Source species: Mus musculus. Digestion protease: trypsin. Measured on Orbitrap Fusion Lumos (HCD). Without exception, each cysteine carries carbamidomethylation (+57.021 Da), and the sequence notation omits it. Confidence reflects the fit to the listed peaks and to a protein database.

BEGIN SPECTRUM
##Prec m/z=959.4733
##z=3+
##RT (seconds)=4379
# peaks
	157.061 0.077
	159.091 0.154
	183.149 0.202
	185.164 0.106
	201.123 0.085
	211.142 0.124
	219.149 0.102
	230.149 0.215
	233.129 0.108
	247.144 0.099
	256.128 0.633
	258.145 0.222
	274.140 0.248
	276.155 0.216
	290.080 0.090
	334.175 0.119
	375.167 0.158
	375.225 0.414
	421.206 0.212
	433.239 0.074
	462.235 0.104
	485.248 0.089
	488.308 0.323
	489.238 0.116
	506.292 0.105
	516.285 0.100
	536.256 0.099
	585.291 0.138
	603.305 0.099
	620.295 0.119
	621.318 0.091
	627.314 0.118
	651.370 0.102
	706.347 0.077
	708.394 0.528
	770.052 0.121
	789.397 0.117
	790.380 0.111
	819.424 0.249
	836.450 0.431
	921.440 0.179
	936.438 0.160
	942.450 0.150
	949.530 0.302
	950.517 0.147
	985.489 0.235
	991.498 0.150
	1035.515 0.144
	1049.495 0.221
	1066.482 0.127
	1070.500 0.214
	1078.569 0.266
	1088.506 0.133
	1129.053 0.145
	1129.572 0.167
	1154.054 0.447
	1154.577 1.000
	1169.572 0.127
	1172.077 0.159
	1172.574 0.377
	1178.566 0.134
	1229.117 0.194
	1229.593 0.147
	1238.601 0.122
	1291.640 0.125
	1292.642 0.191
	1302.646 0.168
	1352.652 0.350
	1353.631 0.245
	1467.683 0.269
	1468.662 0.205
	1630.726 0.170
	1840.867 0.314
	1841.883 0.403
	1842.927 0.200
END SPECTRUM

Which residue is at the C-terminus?
Lysine (K).

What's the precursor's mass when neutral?
2875.398 Da, the result of (m/z minus 1.00728) times 3.

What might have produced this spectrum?
SSVFLSWTKPIYDGGCEIQGYIVEK
Confidence in the match: very strong, 99%

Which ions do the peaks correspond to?
276.155 y2; 375.225 y3; 488.308 y4; 651.370 y5; 708.394 y6; 836.450 y7; 949.530 y8; 1078.569 y9; 1238.601 y10; 1352.652 y12; 1467.683 y13; 1630.726 y14; 1840.867 y16; 1035.515 y18++; 1172.077 y20++; 274.140 b3; 421.206 b4; 621.318 b6; 258.145 y2-H2O; 819.424 y7-NH3; 157.061 b2-H2O; 256.128 b3-H2O; 516.285 b5-H2O; 603.305 b6-H2O; 789.397 b7-H2O; 1292.642 b23-NH3++; 183.149 PI-CO internal; 201.123 LS internal; 211.142 PI internal; 219.149 VF-CO internal; 230.149 TK internal; 247.144 VF internal; 290.080 CE internal; 334.175 SVF internal; 375.167 SWT internal; 462.235 IQGY internal; 159.091 imm W; 1172.574 y20++ iso1; 1841.883 y16 iso1